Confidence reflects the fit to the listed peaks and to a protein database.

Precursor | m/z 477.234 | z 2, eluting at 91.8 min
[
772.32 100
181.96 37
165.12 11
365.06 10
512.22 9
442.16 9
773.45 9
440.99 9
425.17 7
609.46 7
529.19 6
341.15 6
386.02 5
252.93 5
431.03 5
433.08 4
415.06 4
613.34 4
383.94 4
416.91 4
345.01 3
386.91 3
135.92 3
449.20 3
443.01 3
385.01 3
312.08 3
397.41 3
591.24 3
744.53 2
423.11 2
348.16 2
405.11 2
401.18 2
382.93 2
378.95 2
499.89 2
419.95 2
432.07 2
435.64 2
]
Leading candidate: DPVISPYY (very strong)
PTMs: none
Molecular formula: C46H64N8O14
From protein: Uncharacterized helicase C694.02 (SPAC694.02, Q9P7T8)
Position in protein: 402-409
Neutral mass: 952.453 Da
What each peak is:
135.92 → imm. Y
181.96 → y1
312.08 → b3
345.01 → y2
425.17 → b4
442.16 → y3
443.01 → y3 isotope
512.22 → b5
529.19 → y4
591.24 → b6-H2O
772.32 → b7
773.45 → b7 isotope

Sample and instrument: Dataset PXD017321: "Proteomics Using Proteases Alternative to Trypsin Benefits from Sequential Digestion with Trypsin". organism=Schizosaccharomyces pombe OY26. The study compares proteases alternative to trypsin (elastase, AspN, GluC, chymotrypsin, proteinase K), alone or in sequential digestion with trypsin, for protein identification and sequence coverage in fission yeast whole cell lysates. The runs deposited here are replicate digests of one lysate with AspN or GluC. Recorded for this sample: strain: oy26; material: whole cell lysate; extract: in-gel digest with AspN. Digestion: Asp-N. Tandem mass spectra were obtained on LTQ Orbitrap Elite by means of CID fragmentation. Low-resolution MS/MS; allow 0.5 m/z on fragment masses.